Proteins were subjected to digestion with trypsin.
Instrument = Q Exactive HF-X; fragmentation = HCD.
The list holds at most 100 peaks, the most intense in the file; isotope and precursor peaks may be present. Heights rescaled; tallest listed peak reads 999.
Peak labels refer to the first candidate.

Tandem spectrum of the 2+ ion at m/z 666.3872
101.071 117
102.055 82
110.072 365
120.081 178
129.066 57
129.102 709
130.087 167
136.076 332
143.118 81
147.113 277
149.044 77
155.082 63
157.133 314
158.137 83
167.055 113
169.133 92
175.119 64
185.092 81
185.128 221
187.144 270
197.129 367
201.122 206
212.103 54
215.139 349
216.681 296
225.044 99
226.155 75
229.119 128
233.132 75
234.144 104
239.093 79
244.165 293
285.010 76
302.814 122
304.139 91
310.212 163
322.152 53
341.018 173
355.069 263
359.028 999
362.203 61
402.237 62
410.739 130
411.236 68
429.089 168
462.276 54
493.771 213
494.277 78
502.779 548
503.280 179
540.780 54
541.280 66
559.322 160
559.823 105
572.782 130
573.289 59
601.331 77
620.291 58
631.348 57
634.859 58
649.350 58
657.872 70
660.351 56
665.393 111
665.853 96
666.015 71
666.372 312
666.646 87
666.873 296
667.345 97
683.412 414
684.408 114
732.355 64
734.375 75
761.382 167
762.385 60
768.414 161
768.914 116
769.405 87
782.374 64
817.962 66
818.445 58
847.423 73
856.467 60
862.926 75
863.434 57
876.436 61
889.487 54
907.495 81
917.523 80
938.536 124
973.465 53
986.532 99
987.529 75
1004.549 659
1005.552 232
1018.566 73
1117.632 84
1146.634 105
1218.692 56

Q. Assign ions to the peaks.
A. y1 +K = 147.113; y2 +P = 244.165; y4 +GT = 402.237; y7 +PAL = 683.412; y8^2+ +H = 410.739; y9 +S = 907.495; y10 +P = 1004.549; y10^2+ = 502.779; y11 +L = 1117.632; y11^2+ = 559.322; y12 +T = 1218.692; b2 +IT = 215.139; y1-18 = 129.102; y1-17 = 130.087; y2-18 = 226.155; y9-18 = 889.487; y10-18 = 986.532; y10-18^2+ = 493.771; y12-17^2+ = 601.331; b2-18 = 197.129; b3-18 = 310.212; b6-18 = 631.348; a2 = 187.144; p-17^2+ = 657.872; int. PSH-18 = 304.139; int. PSH = 322.152; immonium H = 110.072; y8^2+ isotope = 411.236; y10-18^2+ isotope = 494.277; y10^2+ isotope = 503.280; y11^2+ isotope = 559.823; y10-18 isotope = 987.529; y10 isotope = 1005.552

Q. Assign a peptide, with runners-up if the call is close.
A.
1) ITLPSHPALGTPK	0.99

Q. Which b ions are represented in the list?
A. b2.

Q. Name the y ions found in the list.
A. y1, y2, y4, y7, y8, y9, y10, y11 and y12.